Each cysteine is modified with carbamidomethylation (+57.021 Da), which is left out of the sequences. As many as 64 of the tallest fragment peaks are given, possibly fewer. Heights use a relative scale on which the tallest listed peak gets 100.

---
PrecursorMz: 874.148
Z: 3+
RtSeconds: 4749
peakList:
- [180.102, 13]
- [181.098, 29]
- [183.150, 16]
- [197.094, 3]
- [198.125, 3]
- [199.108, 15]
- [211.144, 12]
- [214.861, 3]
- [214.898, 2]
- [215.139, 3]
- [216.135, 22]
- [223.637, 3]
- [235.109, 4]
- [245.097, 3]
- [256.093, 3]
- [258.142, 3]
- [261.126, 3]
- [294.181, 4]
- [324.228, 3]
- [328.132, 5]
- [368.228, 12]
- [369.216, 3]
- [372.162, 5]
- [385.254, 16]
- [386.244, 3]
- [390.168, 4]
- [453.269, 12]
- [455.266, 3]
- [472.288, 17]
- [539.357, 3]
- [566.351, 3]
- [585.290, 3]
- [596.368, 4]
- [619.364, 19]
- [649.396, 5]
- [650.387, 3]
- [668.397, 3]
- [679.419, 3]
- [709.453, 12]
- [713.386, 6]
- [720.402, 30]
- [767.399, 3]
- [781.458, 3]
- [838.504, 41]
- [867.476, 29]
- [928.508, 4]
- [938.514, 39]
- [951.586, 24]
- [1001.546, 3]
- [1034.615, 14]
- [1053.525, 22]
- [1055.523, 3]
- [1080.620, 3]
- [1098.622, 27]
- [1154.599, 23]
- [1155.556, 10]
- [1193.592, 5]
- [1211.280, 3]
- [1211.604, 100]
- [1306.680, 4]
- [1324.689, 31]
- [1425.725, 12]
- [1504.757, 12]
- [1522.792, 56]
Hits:
* GLSKPLLELM[Oxidation]PTLGTDAFTFSPIR, 99%
Mods: oxidation on M10 | Formula: C120H194N28O35S | Monoisotopic mass: 2619.3982 Da | Intensity explained: 88% | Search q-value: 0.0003 | Protein: Thiazole biosynthetic enzyme (SMACR_06409, A0A8S8ZIK3) | Species: Sordaria macrospora | Residues the ladder does not order: G1-S3, P5-L6, P22-R24
Peak assignments: y3 385.254, y4 472.288, y5 619.364, y6 720.402, y7 867.476, y8 938.514, y9 1053.525, y10 1154.599, y11 1211.604, y12 1324.689, y13 1425.725, y13^2 713.386, y14 1522.792, b3 258.142, b4 386.244, b6 596.368, b7 709.453, b8 838.504, b9 951.586, b10 1098.622, b19^2 1001.546, y4-NH3 455.266, y11-H2O 1193.592, y12-H2O 1306.680, y14-H2O 1504.757, b4-H2O 368.228, b4-NH3 369.216, b10-H2O 1080.620, int PT-H2O 181.098, int PL-CO 183.150, int SK-H2O 198.125, int PT 199.108, int PL 211.144, int TL 215.139, int SK 216.135, int FS 235.109, int M[Oxidation]P 245.097, int LM[Oxidation] 261.126, int PLL 324.228, int ELM[Oxidation] 390.168, int PLLE 453.269, int PLLEL 566.351, int PTLGTD 585.290

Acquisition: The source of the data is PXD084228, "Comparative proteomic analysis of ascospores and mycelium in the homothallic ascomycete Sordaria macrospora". Source species: Sordaria macrospora. Sample details: genotype: wild type; medium: SWG medium. Protein cleavage by trypsin. Mass spectrometer Q Exactive HF, fragmentation HCD.